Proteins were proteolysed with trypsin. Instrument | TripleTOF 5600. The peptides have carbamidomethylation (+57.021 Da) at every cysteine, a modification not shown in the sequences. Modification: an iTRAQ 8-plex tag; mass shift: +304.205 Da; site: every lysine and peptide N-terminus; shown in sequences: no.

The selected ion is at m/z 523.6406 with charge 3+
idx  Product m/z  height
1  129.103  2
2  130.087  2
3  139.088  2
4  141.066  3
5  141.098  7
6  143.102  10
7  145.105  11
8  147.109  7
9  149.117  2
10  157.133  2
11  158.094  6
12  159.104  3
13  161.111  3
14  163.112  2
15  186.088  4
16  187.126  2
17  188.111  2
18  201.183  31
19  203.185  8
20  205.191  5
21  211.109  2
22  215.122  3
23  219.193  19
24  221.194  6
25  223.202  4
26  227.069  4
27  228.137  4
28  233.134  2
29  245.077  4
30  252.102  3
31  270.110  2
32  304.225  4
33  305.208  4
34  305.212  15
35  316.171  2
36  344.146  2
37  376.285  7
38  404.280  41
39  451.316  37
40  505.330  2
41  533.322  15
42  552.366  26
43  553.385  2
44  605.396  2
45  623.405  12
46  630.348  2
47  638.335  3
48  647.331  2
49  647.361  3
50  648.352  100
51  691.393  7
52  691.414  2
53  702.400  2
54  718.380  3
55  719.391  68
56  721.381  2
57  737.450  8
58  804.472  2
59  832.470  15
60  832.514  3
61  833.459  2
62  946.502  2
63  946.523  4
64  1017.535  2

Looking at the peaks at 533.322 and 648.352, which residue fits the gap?
gap=115.030; residue=aspartate (D); residue mass=115.027

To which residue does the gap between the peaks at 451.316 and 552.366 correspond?
A difference of 101.050 is observed; it matches threonine (T), residue mass 101.048.

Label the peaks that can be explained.
451.316  y1 +K
552.366  y2 +T
623.405  y3 +A
737.450  y4 +N
404.280  b1 +V
533.322  b2 +E
648.352  b3 +D
719.391  b4 +A
832.470  b5 +L
946.523  b6 +N
1017.535  b7 +A
605.396  y3-H2O
832.514  y5-H2O
630.348  b3-H2O
376.285  a1
505.330  a2
691.393  a4
804.472  a5
158.094  internal NA-CO
186.088  internal NA
245.077  internal ED
305.212  intact tag

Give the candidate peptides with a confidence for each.
VEDALNATK (confident, 99%)

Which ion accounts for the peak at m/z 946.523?
m/z 946.523 is b6: the first 6 residues (VEDALN), charge 1+.

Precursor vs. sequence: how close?
Against the calculated m/z of 523.6416, the error is -2.0 ppm.

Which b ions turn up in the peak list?
b1, b2, b3, b4, b5, b6 and b7.